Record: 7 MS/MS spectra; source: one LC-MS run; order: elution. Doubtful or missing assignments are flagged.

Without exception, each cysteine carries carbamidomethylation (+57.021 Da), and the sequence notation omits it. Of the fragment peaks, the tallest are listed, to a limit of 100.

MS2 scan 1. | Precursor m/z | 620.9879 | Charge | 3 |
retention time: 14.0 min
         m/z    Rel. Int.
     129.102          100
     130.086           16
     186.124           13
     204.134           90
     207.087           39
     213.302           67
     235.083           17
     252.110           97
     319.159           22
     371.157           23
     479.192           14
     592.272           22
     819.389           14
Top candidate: HNHKAPTKQNLLCN[Deamidated]GK
Est. probability: 0.90
Close rivals: none in contention
Calculated monoisotopic mass: 1859.9424 Da | Bond coverage: 6 of 15 | Taxon: Dreissena polymorpha | Stretches of unproven order: H1-N2, H3-Q9, N10-L11, G15-K16
Annotation: 129.102 (y1-H2O) | 130.086 (y1-NH3) | 186.124 (y2-H2O) | 204.134 (y2) | 235.083 (b2-NH3) | 252.110 (b2) | 319.159 (y3) | 371.157 (b3-H2O) | 479.192 (y4) | 592.272 (y5) | 819.389 (y7)

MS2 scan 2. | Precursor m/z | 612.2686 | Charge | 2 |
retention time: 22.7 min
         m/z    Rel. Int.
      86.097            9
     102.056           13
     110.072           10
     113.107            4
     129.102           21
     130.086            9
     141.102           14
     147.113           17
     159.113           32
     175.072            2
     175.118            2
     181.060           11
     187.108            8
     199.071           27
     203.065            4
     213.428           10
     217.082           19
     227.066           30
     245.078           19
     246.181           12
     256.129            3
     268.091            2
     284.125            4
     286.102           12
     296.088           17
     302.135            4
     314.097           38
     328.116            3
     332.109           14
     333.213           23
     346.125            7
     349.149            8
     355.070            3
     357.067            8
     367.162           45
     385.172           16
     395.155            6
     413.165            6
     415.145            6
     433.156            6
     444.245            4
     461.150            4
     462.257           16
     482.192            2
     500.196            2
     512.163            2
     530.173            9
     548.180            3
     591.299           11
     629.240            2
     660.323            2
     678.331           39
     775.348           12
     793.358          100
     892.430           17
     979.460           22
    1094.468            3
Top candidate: unassigned

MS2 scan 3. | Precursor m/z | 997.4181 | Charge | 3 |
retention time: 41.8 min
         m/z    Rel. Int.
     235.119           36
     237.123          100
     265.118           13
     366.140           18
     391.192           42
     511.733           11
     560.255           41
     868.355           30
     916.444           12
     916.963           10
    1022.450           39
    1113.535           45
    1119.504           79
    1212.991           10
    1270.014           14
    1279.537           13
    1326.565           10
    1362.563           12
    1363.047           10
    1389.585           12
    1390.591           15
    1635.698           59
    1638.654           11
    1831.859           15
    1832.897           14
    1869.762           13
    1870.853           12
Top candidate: TYWNCEAGHPHPVCCPPGQAYDSER isolated at M+2
Est. probability: 0.85
Close rivals: TYWN[Deamidated]CEAGHPHPVCCPPGQAYDSER isolated at M+1 (0.05)
Calculated monoisotopic mass: 2987.2174 Da | Bond coverage: 6 of 24 | Taxon: Dreissena polymorpha | Stretches of unproven order: T1-Y2, W3-H11, P12-C14, P17-D22, S23-R25
Annotation under the best match: 235.119 (int(HP)) | 237.123 (a2) | 265.118 (b2) | 391.192 (y3) | 511.733 (y9^2) | 560.255 (y10^2) | 1022.450 (y9) | 1119.504 (y10) | 1279.537 (y11) | 1362.563 (y23^2) | 1635.698 (y14)

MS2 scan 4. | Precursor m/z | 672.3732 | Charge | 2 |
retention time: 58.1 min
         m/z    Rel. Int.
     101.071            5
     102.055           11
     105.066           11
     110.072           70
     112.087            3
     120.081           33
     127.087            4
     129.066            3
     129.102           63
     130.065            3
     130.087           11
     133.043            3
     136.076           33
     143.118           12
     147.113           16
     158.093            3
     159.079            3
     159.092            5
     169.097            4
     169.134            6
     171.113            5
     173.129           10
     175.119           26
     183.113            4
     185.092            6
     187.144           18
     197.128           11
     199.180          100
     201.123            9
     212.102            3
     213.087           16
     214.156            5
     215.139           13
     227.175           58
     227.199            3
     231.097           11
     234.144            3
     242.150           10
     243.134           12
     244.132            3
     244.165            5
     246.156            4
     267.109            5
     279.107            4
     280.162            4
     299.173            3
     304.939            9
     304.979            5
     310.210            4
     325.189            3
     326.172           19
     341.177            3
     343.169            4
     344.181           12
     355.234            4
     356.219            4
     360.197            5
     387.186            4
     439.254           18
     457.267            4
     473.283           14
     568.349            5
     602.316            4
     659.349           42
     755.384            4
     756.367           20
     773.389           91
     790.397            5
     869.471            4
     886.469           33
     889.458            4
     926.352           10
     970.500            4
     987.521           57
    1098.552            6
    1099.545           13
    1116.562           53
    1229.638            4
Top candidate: LLETINGELNAR isolated at M+1
Est. probability: 0.99
Close rivals: none in contention
Calculated monoisotopic mass: 1341.7252 Da | Bond coverage: 11 of 11 | Taxon: Dreissena polymorpha | Stretches of unproven order: none
Annotation: 102.055 (imm E) | 112.087 (imm R-NH3) | 158.093 (y1-NH3) | 175.119 (y1) | 187.144 (int(TI-CO)) | 197.128 (int(TI-H2O)) | 199.180 (a2) | 213.087 (int(ET-H2O)) | 215.139 (int(TI)) | 227.175 (b2) | 231.097 (int(ET)) | 243.134 (int(LE)) | 246.156 (y2) | 299.173 (int(LNA)) | 326.172 (int(LET-H2O)) | 343.169 (y3-NH3) | 344.181 (int(LET)) | 356.219 (b3) | 360.197 (y3) | 439.254 (b4-H2O) | 457.267 (b4) | 473.283 (y4) | 602.316 (y5) | 659.349 (y6) | 755.384 (y7-H2O) | 756.367 (y7-NH3) | 773.389 (y7) | 886.469 (y8) | 970.500 (y9-NH3) | 987.521 (y9) | 1098.552 (y10-H2O) | 1099.545 (y10-NH3) | 1116.562 (y10) | 1229.638 (y11)

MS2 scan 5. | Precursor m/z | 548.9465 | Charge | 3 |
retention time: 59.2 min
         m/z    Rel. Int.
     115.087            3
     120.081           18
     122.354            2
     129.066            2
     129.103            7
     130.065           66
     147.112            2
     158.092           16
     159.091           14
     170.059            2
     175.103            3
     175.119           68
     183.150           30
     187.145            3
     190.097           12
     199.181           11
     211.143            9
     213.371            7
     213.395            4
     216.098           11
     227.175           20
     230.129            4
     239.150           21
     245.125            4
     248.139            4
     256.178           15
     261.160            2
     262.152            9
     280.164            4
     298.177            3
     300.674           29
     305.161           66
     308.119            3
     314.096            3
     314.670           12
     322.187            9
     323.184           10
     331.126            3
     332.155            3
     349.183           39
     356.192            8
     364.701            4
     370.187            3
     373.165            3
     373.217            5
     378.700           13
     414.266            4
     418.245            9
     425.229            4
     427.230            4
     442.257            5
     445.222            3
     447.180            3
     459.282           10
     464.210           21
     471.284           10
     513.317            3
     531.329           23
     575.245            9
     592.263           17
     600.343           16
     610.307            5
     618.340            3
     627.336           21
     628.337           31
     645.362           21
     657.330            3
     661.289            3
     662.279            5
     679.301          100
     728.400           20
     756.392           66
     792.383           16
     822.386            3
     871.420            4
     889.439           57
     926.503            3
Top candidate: VRWWQPLSQDSSR
Est. probability: 0.75
Close rivals: none in contention
Annotation: 120.081 (b2-NH3^2) | 158.092 (y1-NH3) | 159.091 (imm W) | 175.119 (y1) | 183.150 (int(PL-CO)) | 211.143 (int(PL)) | 216.098 (int(SQ)) | 239.150 (b2-NH3) | 245.125 (y2-NH3) | 256.178 (b2) | 262.152 (y2) | 280.164 (int(PLS-H2O)) | 298.177 (int(PLS)) | 314.670 (b4^2) | 331.126 (int(SQD)) | 332.155 (y3-NH3) | 349.183 (y3) | 370.187 (b5-NH3^2) | 373.165 (int(WW)) | 378.700 (b5^2) | 414.266 (a3) | 425.229 (b3-NH3) | 427.230 (b6^2) | 442.257 (b3) | 445.222 (y8^2) | 447.180 (y4-NH3) | 464.210 (y4) | 575.245 (y5-NH3) | 592.263 (y5) | 600.343 (a4) | 628.337 (b4) | 657.330 (int(RWWQ)) | 661.289 (y6-H2O) | 662.279 (y6-NH3) | 679.301 (y6) | 728.400 (a5) | 756.392 (b5) | 792.383 (y7) | 871.420 (y8-H2O) | 889.439 (y8)

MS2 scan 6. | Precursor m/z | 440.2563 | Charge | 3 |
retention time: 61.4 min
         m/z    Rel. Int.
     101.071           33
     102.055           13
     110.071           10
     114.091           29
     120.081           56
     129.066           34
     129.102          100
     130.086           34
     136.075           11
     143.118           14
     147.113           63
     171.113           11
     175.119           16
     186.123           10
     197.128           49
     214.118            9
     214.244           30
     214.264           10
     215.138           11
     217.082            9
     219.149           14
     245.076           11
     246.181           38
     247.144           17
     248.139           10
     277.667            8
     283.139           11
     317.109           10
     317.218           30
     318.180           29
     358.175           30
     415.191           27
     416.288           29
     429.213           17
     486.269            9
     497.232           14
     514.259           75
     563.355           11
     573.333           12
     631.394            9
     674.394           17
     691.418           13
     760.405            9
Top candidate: DGKNVLQFVAVK isolated at M+1
Est. probability: 0.99
Close rivals: none in contention
Calculated monoisotopic mass: 1316.7452 Da | Bond coverage: 8 of 11 | Taxon: Dreissena polymorpha | Stretches of unproven order: D1-N4
Annotation: 101.071 (imm Q) | 120.081 (imm F) | 129.102 (y1-H2O) | 130.086 (y1-NH3) | 143.118 (int(VA-CO)) | 147.113 (y1) | 171.113 (int(VA)) | 186.123 (int(GK)) | 214.118 (int(NV)) | 219.149 (int(FV-CO)) | 246.181 (y2) | 247.144 (int(FV)) | 283.139 (b3-H2O) | 317.218 (y3) | 318.180 (int(FVA)) | 415.191 (b4) | 416.288 (y4) | 486.269 (a5) | 497.232 (b5-NH3) | 514.259 (b5) | 563.355 (y5) | 674.394 (y6-NH3) | 691.418 (y6)

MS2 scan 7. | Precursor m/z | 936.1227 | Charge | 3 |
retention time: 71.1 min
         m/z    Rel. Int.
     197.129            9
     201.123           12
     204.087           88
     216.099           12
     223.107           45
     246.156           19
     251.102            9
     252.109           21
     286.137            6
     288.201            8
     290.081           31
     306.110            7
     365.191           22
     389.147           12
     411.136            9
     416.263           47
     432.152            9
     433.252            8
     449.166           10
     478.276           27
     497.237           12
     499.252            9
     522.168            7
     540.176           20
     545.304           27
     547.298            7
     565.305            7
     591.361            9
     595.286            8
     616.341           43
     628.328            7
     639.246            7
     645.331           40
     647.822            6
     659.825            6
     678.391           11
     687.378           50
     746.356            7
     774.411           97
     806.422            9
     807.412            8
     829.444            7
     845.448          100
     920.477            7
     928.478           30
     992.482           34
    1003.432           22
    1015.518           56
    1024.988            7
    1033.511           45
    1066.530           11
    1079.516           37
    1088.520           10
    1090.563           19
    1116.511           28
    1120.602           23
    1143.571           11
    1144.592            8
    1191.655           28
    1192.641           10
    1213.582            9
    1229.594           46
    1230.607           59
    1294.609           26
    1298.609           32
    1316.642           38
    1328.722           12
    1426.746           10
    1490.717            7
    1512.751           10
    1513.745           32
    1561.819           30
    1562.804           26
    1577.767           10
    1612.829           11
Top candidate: SYCEVLGGHLLSPVSQSM[Dioxidation]AAAAEGALR
Est. probability: 0.90
Close rivals: none in contention
Calculated monoisotopic mass: 2805.3426 Da | Bond coverage: 18 of 26 | Stretches of unproven order: S1-Y2, L6-H9, P13-V14, S15-Q16, G24-A25, L26-R27
Annotation: 223.107 (a2) | 251.102 (b2) | 252.109 (int(GGH)) | 288.201 (y2) | 306.110 (int(M[Dioxidation]AA)) | 365.191 (int(LGGH)) | 389.147 (int(CEV)) | 411.136 (b3) | 416.263 (y4) | 499.252 (int(PVSQS)) | 522.168 (b4-H2O) | 540.176 (b4) | 545.304 (y5) | 595.286 (y12-H2O^2) | 616.341 (y6) | 639.246 (b5) | 687.378 (y7) | 829.444 (y9) | 992.482 (y10) | 1003.432 (b9) | 1024.988 (b19^2) | 1079.516 (y11) | 1088.520 (a10) | 1116.511 (b10) | 1229.594 (b11) | 1230.607 (b11 13C) | 1294.609 (y13) | 1298.609 (b12-H2O) | 1316.642 (b12) | 1490.717 (y15) | 1512.751 (b14) | 1577.767 (y16)

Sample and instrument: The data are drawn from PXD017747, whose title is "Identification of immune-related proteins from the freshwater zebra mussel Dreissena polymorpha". Organism of origin: Dreissena polymorpha. Enzymatic digestion was performed using trypsin. The mass spectrometer was Q Exactive HF.